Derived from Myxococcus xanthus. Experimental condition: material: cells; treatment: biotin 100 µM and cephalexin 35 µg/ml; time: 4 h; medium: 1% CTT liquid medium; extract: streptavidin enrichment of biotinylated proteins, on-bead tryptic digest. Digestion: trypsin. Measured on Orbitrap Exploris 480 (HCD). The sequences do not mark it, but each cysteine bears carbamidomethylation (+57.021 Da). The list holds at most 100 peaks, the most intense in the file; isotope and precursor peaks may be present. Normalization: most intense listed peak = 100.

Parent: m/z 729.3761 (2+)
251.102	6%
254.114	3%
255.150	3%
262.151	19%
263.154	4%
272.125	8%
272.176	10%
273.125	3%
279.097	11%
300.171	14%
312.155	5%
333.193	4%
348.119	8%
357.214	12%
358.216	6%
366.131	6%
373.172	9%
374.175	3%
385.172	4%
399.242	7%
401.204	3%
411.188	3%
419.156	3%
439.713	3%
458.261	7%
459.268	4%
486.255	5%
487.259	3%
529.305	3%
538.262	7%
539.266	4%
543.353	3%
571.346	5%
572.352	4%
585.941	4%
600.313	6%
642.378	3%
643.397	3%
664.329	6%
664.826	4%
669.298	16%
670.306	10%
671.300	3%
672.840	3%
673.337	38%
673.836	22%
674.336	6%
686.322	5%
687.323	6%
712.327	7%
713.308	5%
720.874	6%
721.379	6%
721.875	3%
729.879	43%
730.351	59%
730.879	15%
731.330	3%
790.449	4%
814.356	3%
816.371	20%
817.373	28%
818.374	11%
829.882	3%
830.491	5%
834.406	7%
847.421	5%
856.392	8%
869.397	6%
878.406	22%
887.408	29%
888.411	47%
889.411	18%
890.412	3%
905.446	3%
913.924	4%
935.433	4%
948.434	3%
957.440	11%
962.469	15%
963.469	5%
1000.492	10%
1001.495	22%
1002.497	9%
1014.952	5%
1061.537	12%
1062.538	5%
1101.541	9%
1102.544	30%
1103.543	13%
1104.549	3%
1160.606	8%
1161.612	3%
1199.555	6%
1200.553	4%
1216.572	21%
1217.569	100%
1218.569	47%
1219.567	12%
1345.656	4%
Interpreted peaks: 262.151 = y2, 263.154 = y2+i, 357.214 = b3, 358.216 = b3+i, 401.204 = internal DTLA, 458.261 = b4, 459.268 = b4+i, 538.262 = y4, 539.266 = y4+i, 543.353 = a5, 571.346 = b5, 572.352 = b5+i, 642.378 = b6, 664.329 = y11-17(2+), 664.826 = y11-17(2+)+i, 669.298 = y5, 670.306 = y5+i, 672.840 = y11(2+), 816.371 = y6, 869.397 = y7-18, 887.408 = y7, 1000.492 = y8, 1101.541 = y9, 1216.572 = y10
Best hit: IKDTLAFMFESR - 0.99
Molecular formula: C66H104N16O19S | Matched intensity: 20% | Source protein: Homogentisate 1,2-dioxygenase (hmgA, Q1D8L9) | Residues the ladder does not order: F9-E10, S11-R12